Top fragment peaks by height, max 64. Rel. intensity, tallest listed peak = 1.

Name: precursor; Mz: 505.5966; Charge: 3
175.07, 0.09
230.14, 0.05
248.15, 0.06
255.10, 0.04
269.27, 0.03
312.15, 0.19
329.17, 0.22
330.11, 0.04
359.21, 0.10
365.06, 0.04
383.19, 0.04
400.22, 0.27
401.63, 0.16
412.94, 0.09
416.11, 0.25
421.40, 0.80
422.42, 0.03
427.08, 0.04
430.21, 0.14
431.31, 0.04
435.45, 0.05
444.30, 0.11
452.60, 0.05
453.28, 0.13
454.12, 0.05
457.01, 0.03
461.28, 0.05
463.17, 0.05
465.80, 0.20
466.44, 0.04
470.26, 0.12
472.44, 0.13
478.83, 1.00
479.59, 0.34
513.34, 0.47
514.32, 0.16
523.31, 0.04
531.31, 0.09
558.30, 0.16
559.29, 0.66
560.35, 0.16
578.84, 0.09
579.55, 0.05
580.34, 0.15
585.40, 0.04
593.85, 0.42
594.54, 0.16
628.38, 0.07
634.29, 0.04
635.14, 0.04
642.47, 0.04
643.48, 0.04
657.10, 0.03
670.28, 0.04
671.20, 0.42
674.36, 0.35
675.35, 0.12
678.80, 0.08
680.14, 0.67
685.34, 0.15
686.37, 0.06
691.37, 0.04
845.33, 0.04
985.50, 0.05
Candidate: (tmt)-EAEDRGDIAPGR
Est. probability: 99%
Modified residues: a TMT 6/10/11-plex tag on the N-terminus; Elemental formula: C59[13C]4H104N19[15N]O23; Theoretical neutral mass: 1513.7688 Da; Mass error: -0.5 ppm; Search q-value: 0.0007; Protein match: Cysteine synthase (PCAL00307_LOCUS2905, A0A7S3ZMB8); Residues: 85-96; Residues the ladder does not order: none
Interpreted peaks:
* 478.83 = y9++
* 421.40 = y8++
* 559.29 = b3+
* 513.34 = y5+
* 593.85 = b9++
* 671.20 = b11++
* 674.36 = b4+
* 400.22 = y4+
* 329.17 = y3+
* 312.15 = y3-NH3+
* 514.32 = y5+ 13C
* 558.30 = b8++
* 560.35 = b3+ 13C
* 685.34 = y7+
* 430.21 = b2+
* 675.35 = b4+ 13C
* 444.30 = b6++
* 359.21 = b1+
* 531.31 = a3+
* 578.84 = y11++
* 175.07 = y1+
* 628.38 = y6+
* 686.37 = y7+ 13C
* 431.31 = b2+ 13C
* 383.19 = y4-NH3+
* 642.47 = b10++

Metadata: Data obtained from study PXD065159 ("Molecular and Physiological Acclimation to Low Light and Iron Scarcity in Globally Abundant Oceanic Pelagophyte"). The material is from Pelagomonas calceolata. Cell pellets lysed, proteins reduced, alkylated, trypsin digested, C18 desalted, TMT10plex labelled with pooled reference channels, five sets fractionated by high-pH C18 and analysed on an LTQ Orbitrap Velos. Sample details: strain: CCMP1756; material: cells; medium: Aquil synthetic seawater; mixed conditions: iron replete, deplete and resupply at high and low light, day and night, plus pooled reference; fraction: 3. The sample was digested using trypsin. MS2 spectra: CID, acquired on LTQ Orbitrap Velos. Fragment m/z values are accurate only to about 0.5.